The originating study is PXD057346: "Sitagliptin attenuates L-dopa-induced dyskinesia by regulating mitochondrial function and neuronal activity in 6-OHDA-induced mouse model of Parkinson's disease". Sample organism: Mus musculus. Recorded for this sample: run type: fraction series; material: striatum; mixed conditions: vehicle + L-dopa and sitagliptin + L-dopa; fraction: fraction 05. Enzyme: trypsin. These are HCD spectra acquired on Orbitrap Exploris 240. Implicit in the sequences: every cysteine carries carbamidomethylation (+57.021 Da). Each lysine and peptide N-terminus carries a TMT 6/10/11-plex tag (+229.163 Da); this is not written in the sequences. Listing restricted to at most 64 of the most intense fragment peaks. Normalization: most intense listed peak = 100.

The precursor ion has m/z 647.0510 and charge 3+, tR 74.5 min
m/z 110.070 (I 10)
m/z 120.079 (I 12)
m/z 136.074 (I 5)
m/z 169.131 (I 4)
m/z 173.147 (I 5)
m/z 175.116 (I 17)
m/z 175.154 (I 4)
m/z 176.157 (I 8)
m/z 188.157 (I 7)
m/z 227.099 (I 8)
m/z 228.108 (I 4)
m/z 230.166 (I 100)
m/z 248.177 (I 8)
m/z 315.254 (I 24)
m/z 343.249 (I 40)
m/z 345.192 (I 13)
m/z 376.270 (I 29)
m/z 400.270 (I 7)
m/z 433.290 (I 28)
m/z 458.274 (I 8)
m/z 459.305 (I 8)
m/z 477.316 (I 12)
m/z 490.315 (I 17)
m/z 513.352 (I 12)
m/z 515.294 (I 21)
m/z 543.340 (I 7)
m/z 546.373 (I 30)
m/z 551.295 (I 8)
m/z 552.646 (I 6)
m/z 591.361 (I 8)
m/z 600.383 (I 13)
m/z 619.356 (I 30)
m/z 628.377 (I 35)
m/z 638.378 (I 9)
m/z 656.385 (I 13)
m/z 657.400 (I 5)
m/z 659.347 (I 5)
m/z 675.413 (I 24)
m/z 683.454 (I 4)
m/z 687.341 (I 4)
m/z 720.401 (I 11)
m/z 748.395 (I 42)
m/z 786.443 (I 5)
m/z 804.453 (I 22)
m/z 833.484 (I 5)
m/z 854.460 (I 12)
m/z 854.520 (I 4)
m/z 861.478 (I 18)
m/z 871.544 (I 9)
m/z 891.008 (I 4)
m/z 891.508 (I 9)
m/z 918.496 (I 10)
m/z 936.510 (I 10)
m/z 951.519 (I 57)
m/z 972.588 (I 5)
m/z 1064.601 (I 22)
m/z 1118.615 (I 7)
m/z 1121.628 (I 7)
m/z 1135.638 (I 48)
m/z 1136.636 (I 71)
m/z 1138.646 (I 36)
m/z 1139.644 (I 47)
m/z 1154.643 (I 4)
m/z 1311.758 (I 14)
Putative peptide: DIGLPEITPKLER
Certainty: fairly high
Modified residues: only the fixed ones
Calculated monoisotopic mass: 1938.1556 Da
Precursor mass error: -12.6 ppm
Explained intensity: 25%
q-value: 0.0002
Source protein: Nuclear receptor coactivator 2 (Ncoa2, Q61026)
Organism: Mus musculus
Precursor neutral mass: 1938.131 Da
Marked peaks:
m/z 175.116: y1
m/z 230.166: tag ion
m/z 345.192: b1
m/z 458.274: b2
m/z 515.294: b3
m/z 543.340: y7 2+
m/z 600.383: a4
m/z 628.377: b4
m/z 656.385: y9 2+
m/z 854.460: b6
m/z 854.520: y5-NH3
m/z 871.544: y5
m/z 972.588: y6
m/z 1311.758: y9